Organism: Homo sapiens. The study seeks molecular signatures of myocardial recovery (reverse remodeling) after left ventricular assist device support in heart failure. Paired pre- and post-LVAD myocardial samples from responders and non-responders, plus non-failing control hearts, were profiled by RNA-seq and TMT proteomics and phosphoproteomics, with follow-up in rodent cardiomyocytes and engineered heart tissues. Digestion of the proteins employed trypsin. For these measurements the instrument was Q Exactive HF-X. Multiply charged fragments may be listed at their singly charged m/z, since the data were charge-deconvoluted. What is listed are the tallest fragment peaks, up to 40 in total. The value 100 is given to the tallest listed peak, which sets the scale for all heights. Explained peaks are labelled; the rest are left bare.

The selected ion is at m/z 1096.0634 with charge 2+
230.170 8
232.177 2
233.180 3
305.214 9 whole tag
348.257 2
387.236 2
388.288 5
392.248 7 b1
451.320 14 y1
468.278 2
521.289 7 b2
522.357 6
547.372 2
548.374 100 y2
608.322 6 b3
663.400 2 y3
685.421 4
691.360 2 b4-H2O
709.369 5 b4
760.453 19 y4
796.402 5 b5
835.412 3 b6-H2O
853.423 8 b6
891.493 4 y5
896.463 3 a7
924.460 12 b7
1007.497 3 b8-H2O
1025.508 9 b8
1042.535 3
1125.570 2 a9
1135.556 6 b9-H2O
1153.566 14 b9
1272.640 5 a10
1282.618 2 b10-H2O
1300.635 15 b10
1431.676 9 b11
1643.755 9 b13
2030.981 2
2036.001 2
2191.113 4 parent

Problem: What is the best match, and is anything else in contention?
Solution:
1) [TMTpro]-SESTSGATQFMPDPK[TMTpro] (very strong, 99%)